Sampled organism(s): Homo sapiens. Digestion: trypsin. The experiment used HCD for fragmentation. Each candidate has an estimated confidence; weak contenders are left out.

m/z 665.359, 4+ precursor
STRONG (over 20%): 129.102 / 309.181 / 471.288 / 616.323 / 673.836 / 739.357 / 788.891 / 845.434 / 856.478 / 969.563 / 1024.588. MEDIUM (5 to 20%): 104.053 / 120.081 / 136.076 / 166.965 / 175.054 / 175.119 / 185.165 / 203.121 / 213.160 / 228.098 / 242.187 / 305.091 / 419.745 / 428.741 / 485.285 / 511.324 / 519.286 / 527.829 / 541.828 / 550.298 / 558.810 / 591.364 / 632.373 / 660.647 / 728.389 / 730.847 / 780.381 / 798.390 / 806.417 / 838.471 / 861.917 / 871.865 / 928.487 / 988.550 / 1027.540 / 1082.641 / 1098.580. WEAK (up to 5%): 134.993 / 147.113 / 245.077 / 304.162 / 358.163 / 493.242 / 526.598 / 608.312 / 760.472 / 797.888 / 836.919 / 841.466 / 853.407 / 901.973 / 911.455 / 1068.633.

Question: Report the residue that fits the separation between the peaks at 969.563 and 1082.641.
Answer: A difference of 113.078 is observed; it matches leucine or isoleucine (L/I), residue mass 113.084.

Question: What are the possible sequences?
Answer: IKKLEDEILVMDDQNNKLSKER [99%]

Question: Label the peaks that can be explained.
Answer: 104.053 immonium M, 175.119 y1, 185.165 int(LV-CO), 213.160 int(LV), 242.187 b2, 245.077 int(ED), 304.162 y2, 358.163 int(LED), 428.741 b7++, 485.285 b8++, 493.242 y12+++, 519.286 y4, 541.828 b9++, 550.298 y9-NH3++, 558.810 y9++, 591.364 b10++, 616.323 y10++, 632.373 y5, 673.836 y11++, 730.847 y12-NH3++, 739.357 y12++, 760.472 y6, 780.381 y13-NH3++, 788.891 y13++, 806.417 y20+++, 836.919 y14-NH3++, 838.471 b7-H2O, 845.434 y14++, 856.478 b7, 901.973 y15++, 969.563 b8, 988.550 y8, 1082.641 b9

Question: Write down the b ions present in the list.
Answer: b2, b7, b8, b9 and b10.